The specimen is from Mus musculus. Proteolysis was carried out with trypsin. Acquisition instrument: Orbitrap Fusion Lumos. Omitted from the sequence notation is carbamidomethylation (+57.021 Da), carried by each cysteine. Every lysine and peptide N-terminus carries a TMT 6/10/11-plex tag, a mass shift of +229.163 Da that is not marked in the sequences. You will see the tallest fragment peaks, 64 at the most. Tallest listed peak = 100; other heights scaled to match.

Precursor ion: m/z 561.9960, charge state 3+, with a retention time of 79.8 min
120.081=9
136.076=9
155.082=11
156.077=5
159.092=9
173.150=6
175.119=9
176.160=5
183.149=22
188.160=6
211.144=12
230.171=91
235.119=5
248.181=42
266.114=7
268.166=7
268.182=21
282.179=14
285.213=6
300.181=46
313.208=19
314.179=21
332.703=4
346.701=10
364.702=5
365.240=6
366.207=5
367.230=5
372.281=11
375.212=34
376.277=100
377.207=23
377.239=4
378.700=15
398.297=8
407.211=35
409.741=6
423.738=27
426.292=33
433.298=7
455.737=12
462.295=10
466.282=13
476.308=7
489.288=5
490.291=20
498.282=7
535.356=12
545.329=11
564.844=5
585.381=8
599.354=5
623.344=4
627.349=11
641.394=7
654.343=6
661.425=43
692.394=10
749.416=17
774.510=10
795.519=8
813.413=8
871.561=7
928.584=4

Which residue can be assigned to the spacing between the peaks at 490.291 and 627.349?
Taking the difference yields 137.058, in agreement with histidine (H), residue mass 137.059.

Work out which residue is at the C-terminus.
That is lysine (K).

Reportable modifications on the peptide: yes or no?
Yes, it bears oxidation on M1.

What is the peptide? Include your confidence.
* M[Oxidation]IHEGPLVWK - confident, 99%

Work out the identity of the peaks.
W immonium	159.092
intact tag	230.171
internal-GPL	268.166
b3 2+	314.179
y1	376.277
b1	377.207
b4 2+	378.700
b5 2+	407.211
b2-CH4SO	426.292
b6 2+	455.737
a2	462.295
b2	490.291
y2-NH3	545.329
a3	599.354
b3	627.349
y3	661.425
b4-CH4SO	692.394
b5-CH4SO	749.416
y4	774.510
b5	813.413
y5	871.561
y6	928.584

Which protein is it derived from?
Rho guanine nucleotide exchange factor 12 (Arhgef12, Q8R4H2), residues 1020 to 1029.

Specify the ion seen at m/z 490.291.
m/z 490.291: b2, the first 2 residues (MI), charge 1+.

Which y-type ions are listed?
y1, y3, y4, y5 and y6.